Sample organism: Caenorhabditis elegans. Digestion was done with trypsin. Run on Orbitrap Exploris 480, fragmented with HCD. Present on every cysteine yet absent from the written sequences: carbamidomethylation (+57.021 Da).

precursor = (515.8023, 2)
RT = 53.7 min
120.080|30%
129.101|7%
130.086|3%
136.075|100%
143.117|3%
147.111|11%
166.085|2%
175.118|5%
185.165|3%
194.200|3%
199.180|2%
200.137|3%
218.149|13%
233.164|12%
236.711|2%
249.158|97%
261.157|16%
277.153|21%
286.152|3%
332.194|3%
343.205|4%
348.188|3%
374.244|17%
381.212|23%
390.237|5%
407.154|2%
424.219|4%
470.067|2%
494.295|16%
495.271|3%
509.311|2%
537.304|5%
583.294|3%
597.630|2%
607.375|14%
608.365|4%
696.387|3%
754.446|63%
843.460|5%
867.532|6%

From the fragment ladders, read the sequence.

Since the precursor at m/z 515.8023 has charge 2+, its neutral mass is 1029.590 Da.

The y ladder begins at 19.018 (water plus a proton) and is read from the C-terminus:
y1 147.111: +128.093 = K
y2 218.149: +71.038 = A
y3 381.212: +163.063 = Y
y4 494.295: +113.083 = L/I
y5 607.375: +113.080 = L/I
y6 754.446: +147.071 = F
y7 867.532: +113.086 = L/I
Subtracting the last y ion from MH+: 163.07 = Y

b ladder as read from the N-terminus, with a proton (1.007) as the base:
b2 277.153: +276.146 = perhaps L/I + Y (order unknown)
b3 424.219: +147.066 = F
b4 537.304: +113.085 = L/I

Matched peptide: YIFLLYAK. Calculated mass: 1029.590 Da. Telling L from I takes more than these masses.

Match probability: 99%
Peak annotations:
| m/z | ion |
|---|---|
| 147.11 | y1 |
| 218.15 | y2 |
| 381.21 | y3 |
| 494.30 | y4 |
| 607.38 | y5 |
| 754.45 | y6 |
| 867.53 | y7 |
| 277.15 | b2 |
| 424.22 | b3 |
| 537.30 | b4 |
| 129.10 | y1-H2O |
| 130.09 | y1-NH3 |
| 200.14 | y2-H2O |
| 249.16 | a2 |
| 509.31 | a4 |
| 233.16 | internal-IF-CO |
| 261.16 | internal-IF |
| 348.19 | internal-LYA |
| 374.24 | internal-IFL |
| 390.24 | internal-LLY |
| 120.08 | F immonium |
| 136.08 | Y immonium |